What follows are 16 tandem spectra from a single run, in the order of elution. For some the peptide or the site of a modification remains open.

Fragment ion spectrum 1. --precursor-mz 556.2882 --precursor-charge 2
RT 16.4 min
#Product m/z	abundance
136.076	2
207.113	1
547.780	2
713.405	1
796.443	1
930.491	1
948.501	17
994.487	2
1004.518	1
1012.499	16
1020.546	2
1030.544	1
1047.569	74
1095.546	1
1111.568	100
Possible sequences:
1) YAM(ox)TRAQRV: fairly confident
Explained intensity: 56%; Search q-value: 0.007; Protein: Catenin beta-1 (CTNNB1, P35222)
Fragment matches:
p+ 1111.568
y8+ 948.501
p-NH3++ 547.780
b8+ 994.487
imm. Y 136.076
y8-H2O+ 930.491
a2+ 207.113
y6-NH3+ 713.405

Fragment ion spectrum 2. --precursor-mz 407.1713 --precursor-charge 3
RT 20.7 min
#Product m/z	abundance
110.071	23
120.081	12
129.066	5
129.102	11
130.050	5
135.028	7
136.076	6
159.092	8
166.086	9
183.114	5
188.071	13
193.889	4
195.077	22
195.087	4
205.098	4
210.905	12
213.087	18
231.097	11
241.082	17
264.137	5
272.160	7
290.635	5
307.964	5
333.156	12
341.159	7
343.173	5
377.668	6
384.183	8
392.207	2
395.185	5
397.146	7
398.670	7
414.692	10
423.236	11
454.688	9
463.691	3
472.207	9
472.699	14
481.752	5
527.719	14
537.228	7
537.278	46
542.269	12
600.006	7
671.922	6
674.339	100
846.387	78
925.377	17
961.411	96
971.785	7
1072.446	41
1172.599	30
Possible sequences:
1) EEDGDHNRTF: confident
Explained intensity: 62%; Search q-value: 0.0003; Protein: E3 ubiquitin-protein ligase MARCHF7 (MARCHF7, Q9H992)
Fragment matches:
y5+ 674.339
y8+ 961.411
y7+ 846.387
y4+ 537.278
y9-H2O+ 1072.446
imm. H 110.071
b2-H2O+ 241.082
y8-NH3++ 472.699
b9++ 527.719
imm. F 120.081
y3+ 423.236
a2+ 231.097
y7-H2O++ 414.692
y8-H2O++ 472.207
y1+ 166.086
y6++ 395.185

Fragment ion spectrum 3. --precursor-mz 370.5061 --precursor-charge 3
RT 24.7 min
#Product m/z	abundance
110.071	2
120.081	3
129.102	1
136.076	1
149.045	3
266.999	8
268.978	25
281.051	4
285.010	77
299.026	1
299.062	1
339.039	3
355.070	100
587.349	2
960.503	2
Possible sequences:
1) DEYDHKRF: tentative
Fragment matches:
imm. F 120.081
imm. H 110.071
y4+ 587.349
imm. Y 136.076

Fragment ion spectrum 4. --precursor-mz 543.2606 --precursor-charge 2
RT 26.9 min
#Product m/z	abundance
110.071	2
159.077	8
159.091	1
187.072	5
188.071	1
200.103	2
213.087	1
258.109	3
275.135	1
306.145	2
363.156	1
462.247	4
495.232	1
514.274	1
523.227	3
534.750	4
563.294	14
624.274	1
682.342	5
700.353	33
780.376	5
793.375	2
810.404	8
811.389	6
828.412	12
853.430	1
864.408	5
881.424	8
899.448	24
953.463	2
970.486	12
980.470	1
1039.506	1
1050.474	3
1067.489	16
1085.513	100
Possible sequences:
1) DAAQHTRTW: confident
Explained intensity: 89%; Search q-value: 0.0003; Protein: Dual E2 ubiquitin-conjugating enzyme/E3 ubiquitin-protein ligase BIRC6 (BIRC6, Q9NR09)
Fragment matches:
p+ 1085.513
y5+ 700.353
y7+ 899.448
y4+ 563.294
y8+ 970.486
y6+ 828.412
y6-H2O+ 810.404
a2+ 159.077
b8+ 881.424
y6-NH3+ 811.389
b7+ 780.376
b2+ 187.072
y5-H2O+ 682.342
p-NH3++ 534.750
y3+ 462.247
b3+ 258.109
b5+ 523.227
y2+ 306.145
y8-NH3+ 953.463
int AQ 200.103
imm. H 110.071
a8+ 853.430
imm. W 159.091
a5+ 495.232
b6+ 624.274

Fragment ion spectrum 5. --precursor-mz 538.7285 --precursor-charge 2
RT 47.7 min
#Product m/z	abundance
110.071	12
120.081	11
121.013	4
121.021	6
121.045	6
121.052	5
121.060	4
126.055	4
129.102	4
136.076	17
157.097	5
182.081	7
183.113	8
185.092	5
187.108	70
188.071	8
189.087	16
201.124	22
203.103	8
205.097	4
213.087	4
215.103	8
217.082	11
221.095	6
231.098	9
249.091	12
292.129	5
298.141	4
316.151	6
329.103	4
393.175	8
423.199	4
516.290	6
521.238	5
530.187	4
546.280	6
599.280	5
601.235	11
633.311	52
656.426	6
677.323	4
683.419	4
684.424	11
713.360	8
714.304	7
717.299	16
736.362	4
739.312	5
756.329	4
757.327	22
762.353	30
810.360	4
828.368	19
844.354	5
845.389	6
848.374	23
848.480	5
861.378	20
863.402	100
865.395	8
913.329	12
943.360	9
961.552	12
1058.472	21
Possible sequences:
1) M(ox)TAGVDGHSW: fairly confident
Explained intensity: 14%; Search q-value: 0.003; Protein: Nuclear pore complex protein Nup155 (NUP155, O75694)
Fragment matches:
y7+ 757.327
y8+ 828.368
imm. H 110.071
b2+ 249.091
y5+ 601.235
a2+ 221.095
y7-H2O+ 739.312
b2-CH4SO+ 185.092
y2+ 292.129
y1+ 205.097
y8-H2O+ 810.360
Further peaks fit a co-eluting peptide: DVTESNARW (2+, m/z 539.25): b2+ 215.103, b3+ 316.151, y4+ 546.280, y5+ 633.311, y6+ 762.353, y7+ 863.402

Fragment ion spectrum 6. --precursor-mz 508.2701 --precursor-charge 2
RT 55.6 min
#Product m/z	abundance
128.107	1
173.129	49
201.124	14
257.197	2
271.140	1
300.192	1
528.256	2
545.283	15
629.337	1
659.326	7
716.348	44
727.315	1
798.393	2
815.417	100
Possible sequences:
1) TVVGNPRSW: confident
Explained intensity: 98%; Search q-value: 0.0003; Protein: Transmembrane 9 superfamily member 1 (TM9SF1, O15321)
Fragment matches:
y7+ 815.417
a2+ 173.129
y6+ 716.348
y4+ 545.283
b2+ 201.124
y5+ 659.326
y4-NH3+ 528.256
y7-NH3+ 798.393
int VGN 271.140
b3+ 300.192

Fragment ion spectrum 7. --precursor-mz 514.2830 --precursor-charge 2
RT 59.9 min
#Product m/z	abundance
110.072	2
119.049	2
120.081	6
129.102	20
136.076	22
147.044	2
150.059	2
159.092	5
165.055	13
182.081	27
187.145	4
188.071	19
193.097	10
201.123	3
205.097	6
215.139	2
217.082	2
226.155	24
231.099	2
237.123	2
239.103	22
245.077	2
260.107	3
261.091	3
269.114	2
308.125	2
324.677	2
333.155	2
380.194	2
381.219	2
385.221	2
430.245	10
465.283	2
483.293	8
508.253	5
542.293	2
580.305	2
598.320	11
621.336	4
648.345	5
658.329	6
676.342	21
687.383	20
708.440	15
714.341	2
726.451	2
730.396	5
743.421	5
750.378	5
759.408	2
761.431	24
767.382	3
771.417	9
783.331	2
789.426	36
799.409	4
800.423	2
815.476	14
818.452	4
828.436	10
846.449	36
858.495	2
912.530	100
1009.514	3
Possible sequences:
1) DPKGSLPKW: confident
Explained intensity: 30%; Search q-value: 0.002; Protein: START domain-containing protein 10 (STARD10, Q9Y365)
Fragment matches:
y8+ 912.530
y6+ 687.383
y7+ 815.476
b6+ 598.320
y3+ 430.245
int PKGSL 483.293
y1+ 205.097
imm. W 159.092
b4-H2O+ 380.194
b6-H2O+ 580.305

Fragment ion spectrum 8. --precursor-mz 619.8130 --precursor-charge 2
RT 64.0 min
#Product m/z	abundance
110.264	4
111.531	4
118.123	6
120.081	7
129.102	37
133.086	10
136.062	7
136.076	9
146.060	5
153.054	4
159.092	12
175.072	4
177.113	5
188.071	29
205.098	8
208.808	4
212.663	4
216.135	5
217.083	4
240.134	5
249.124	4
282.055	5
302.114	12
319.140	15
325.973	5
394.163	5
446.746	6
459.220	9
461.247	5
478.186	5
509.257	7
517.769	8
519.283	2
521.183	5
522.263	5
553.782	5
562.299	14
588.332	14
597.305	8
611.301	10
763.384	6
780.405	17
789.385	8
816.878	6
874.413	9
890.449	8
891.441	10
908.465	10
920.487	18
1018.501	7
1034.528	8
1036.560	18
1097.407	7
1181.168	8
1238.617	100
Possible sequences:
1) DSKQGKYLNW: confident
Explained intensity: 55%; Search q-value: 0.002; Protein: Serine-protein kinase ATM (ATM, Q13315)
Fragment matches:
p+ 1238.617
b8+ 920.487
y8+ 1036.560
y6+ 780.405
y2+ 319.140
y9++ 562.299
y2-NH3+ 302.114
imm. W 159.092
p-NH3++ 611.301
y7-NH3+ 891.441
y7+ 908.465
b4+ 459.220
imm. Y 136.076
y1+ 205.098
b9+ 1034.528
b9++ 517.769
b7-H2O+ 789.385
b9-NH3++ 509.257
y6-NH3+ 763.384
y9-NH3++ 553.782
a2+ 175.072

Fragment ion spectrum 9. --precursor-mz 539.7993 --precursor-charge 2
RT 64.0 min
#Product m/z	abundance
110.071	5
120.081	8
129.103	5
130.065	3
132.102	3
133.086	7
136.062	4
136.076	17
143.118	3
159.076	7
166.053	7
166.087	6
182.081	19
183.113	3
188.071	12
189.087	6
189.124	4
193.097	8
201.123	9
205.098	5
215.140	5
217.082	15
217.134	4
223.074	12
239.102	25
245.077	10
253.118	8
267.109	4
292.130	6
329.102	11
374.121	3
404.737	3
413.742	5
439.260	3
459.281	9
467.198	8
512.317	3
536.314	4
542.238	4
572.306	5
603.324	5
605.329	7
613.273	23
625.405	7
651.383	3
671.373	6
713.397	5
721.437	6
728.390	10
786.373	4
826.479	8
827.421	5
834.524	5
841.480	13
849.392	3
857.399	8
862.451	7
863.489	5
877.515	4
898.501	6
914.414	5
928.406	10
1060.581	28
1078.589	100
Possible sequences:
1) DELARKISF: fairly confident
Explained intensity: 31%; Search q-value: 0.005; Protein: Zinc finger protein castor homolog 1 (CASZ1, Q86V15)
Fragment matches:
p+ 1078.589
a2+ 217.082
b2+ 245.077
imm. F 120.081
y2+ 253.118
b7+ 826.479
y6+ 721.437
y1+ 166.087
b6+ 713.397
y7+ 834.524
b7++ 413.742
b7-H2O++ 404.737
Further peaks fit a co-eluting peptide: HEFQAPFGM(ox) (2+, m/z 540.23): y1+ 166.053, y2+ 223.074, b2+ 267.109, y4+ 467.198, b4+ 542.238, b5+ 613.273, b7+ 857.399, b8+ 914.414

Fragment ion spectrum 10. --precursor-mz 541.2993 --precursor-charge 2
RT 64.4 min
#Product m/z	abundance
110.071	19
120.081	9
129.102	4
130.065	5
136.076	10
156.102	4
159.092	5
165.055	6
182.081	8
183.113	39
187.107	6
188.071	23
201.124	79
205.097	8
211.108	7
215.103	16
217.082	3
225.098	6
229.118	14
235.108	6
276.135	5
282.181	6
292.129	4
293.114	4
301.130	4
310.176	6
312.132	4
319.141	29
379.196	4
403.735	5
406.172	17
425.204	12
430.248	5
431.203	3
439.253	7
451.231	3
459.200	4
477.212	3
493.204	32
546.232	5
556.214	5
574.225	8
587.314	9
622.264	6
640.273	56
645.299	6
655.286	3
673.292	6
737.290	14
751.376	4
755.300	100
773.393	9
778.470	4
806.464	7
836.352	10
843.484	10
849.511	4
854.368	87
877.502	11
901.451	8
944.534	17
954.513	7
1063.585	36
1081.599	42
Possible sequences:
1) HTARVGALAW: fairly confident
Explained intensity: 16%; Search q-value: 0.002; Protein: Fizzy-related protein homolog (FZR1, Q9UM11)
Fragment matches:
p+ 1081.599
imm. H 110.071
y9+ 944.534
b9+ 877.502
y8+ 843.484
y1+ 205.097
b8+ 806.464
b9++ 439.253
y2+ 276.135
imm. W 159.092
b9-H2O++ 430.248
b8++ 403.735
a9+ 849.511
a8+ 778.470
Further peaks fit a co-eluting peptide: EVVDFSSHY (2+, m/z 541.74): y1+ 182.081, b2+ 229.118, y2+ 319.141, y3+ 406.172, y4+ 493.204, y5+ 640.273, y6+ 755.300, y7+ 854.368

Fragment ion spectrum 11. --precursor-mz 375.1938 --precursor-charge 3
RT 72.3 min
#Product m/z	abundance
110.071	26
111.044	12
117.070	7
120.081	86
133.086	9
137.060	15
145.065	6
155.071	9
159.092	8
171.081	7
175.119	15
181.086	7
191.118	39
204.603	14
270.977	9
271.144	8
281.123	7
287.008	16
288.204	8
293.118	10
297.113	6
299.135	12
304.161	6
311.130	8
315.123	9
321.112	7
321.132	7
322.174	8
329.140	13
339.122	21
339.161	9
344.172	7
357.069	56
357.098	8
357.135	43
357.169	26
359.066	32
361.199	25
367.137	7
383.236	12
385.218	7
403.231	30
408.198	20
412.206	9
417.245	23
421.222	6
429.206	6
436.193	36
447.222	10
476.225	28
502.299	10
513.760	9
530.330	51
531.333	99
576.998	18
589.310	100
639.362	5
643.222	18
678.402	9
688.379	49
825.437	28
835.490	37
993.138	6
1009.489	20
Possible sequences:
1) PSNHVIDRW: confident
Explained intensity: 30%; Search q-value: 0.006; Protein: Protein arginine N-methyltransferase 5 (PRMT5, O14744)
Fragment matches:
y4+ 589.310
y5+ 688.379
b4+ 436.193
y3+ 476.225
y6+ 825.437
imm. H 110.071
y2+ 361.199
y8-NH3+ 1009.489
a4+ 408.198
b3+ 299.135
y8++ 513.760
imm. W 159.092
b3-H2O+ 281.123
y2-NH3+ 344.172
int IDR 385.218

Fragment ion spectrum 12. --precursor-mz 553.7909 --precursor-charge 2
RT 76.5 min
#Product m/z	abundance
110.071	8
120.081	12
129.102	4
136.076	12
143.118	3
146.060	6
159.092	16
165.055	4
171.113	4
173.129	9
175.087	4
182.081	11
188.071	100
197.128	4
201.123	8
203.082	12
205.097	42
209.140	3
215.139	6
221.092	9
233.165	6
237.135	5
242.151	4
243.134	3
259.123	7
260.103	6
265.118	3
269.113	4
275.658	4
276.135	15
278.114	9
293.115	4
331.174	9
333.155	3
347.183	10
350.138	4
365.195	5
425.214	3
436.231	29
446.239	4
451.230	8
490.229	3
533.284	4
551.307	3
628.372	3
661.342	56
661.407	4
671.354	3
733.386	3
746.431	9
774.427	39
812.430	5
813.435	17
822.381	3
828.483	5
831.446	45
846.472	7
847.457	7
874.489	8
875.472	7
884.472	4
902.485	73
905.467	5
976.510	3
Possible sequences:
1) HVQAPQIGAW: confident
Explained intensity: 57%; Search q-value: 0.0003; Protein: Homeodomain-interacting protein kinase 3 (HIPK3, Q9H422)
Fragment matches:
b9+ 902.485
b6+ 661.342
b8+ 831.446
y1+ 205.097
b7+ 774.427
b4+ 436.231
b8-H2O+ 813.435
imm. W 159.092
y2+ 276.135
b3-H2O+ 347.183
b6++ 331.174
a7+ 746.431
imm. H 110.071
a9+ 874.489
b3+ 365.195
b2+ 237.135
b9-H2O+ 884.472
y4+ 446.239
int QI 242.151
b5+ 533.284
int IG 171.113
a2+ 209.140
y6+ 671.354
int QAPQ 425.214
y3+ 333.155
int IG-CO 143.118

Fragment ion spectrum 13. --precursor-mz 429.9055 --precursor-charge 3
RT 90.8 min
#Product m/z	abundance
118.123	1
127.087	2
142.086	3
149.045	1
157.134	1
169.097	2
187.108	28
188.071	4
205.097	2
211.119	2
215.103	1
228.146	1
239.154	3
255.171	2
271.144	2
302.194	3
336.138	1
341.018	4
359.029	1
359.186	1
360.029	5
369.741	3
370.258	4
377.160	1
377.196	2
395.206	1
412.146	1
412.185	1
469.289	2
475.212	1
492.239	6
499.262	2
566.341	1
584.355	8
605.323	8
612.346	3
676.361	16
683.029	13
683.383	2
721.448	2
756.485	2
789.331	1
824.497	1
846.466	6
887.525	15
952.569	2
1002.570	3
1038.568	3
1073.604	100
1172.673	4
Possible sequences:
1) DVARGIAIRMW: confident
Explained intensity: 68%; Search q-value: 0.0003; Protein: Rab3 GTPase-activating protein non-catalytic subunit (RAB3GAP2, Q9H2M9)
Fragment matches:
y9+ 1073.604
a2+ 187.108
y5+ 676.361
y4+ 605.323
a6+ 584.355
y7+ 846.466
y3+ 492.239
y10+ 1172.673
b6+ 612.346
y8+ 1002.570
b5+ 499.262
b9+ 952.569
b7+ 683.383
y1+ 205.097
b2+ 215.103
y2+ 336.138
y3-NH3+ 475.212
int AR 228.146

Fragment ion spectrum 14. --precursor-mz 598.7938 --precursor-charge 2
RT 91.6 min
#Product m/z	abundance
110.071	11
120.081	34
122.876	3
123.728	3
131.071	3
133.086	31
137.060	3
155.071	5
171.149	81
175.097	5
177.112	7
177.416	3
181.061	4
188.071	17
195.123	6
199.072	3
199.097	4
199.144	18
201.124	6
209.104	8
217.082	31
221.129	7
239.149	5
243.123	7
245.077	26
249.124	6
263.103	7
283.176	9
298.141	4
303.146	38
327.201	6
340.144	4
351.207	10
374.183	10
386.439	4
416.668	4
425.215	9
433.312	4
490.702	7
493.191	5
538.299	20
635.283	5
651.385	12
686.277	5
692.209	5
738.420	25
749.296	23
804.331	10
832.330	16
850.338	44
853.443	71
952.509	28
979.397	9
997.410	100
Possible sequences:
1) DEVDSLLSRY: confident
Explained intensity: 27%; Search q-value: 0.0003; Protein: Zinc finger FYVE domain-containing protein 26 (ZFYVE26, Q68DK2)
Fragment matches:
y7+ 853.443
a2+ 217.082
y8+ 952.509
b2+ 245.077
y6+ 738.420
y4+ 538.299
y5+ 651.385
y3+ 425.215
Further peaks fit a co-eluting peptide: VVFTDEMAHF (2+, m/z 598.28): b2+ 199.144, y2+ 303.146, y3+ 374.183, y6+ 749.296, y7+ 850.338, y8+ 997.410

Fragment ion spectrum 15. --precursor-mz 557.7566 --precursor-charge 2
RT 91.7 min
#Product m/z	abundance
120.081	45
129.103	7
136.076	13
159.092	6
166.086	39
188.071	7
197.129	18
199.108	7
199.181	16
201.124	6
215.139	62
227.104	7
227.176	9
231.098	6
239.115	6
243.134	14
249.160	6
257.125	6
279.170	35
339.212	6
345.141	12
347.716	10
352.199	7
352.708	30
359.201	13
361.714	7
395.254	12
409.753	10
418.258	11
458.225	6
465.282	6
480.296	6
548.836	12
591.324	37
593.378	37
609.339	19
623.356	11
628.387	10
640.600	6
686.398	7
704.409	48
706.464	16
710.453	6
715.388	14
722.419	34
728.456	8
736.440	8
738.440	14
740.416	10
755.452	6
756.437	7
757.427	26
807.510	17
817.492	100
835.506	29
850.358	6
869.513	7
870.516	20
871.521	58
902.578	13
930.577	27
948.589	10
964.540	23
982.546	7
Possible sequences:
1) TENIYDNVF: fairly confident
Explained intensity: 12%; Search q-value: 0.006; Protein: DNA polymerase alpha catalytic subunit (POLA1, P09884)
Fragment matches:
imm. F 120.081
y1+ 166.086
imm. Y 136.076
b3+ 345.141
b4+ 458.225
b2+ 231.098
b7+ 850.358

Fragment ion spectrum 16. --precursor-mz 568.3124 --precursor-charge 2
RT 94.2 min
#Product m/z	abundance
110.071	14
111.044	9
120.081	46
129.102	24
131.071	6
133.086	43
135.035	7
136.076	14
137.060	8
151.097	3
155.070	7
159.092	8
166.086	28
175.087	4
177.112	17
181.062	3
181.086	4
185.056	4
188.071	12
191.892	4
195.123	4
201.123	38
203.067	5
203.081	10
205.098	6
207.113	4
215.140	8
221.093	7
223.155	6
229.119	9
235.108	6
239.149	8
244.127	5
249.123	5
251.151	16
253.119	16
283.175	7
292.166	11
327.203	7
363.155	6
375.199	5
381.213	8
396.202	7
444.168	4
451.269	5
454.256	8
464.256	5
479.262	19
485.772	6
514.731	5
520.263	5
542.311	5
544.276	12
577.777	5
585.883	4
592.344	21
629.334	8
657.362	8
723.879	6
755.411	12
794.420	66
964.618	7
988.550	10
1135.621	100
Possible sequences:
1) DLIHIYKSF: confident
Explained intensity: 60%; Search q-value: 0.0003; Protein: Nuclear body protein SP140-like protein (SP140L, Q9H930)
Fragment matches:
p+ 1135.621
y6+ 794.420
imm. F 120.081
a2+ 201.123
y1+ 166.086
b5+ 592.344
b4+ 479.262
int IH 251.151
y2+ 253.119
imm. Y 136.076
imm. H 110.071
y4+ 544.276
b6+ 755.411
int YK 292.166
b2+ 229.119
y3+ 381.213
y5+ 657.362
y7++ 454.256
y2-H2O+ 235.108
int IH-CO 223.155
b8++ 485.772
int HIYK 542.311
a4+ 451.269

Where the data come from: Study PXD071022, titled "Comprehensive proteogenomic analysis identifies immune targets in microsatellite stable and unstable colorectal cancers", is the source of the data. The analysed material came from Homo sapiens. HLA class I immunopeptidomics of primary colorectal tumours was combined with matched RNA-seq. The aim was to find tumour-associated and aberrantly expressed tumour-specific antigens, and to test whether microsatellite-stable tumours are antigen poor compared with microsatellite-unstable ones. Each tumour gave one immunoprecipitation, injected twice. Conditions of this sample: material: primary tumor tissue (large intestine); clinical group: colorectal adenocarcinoma; extract: HLA class I peptides (W6/32 immunoprecipitation). No enzymatic digestion preceded the measurement of these peptides. Acquisition was done on Orbitrap Ascend.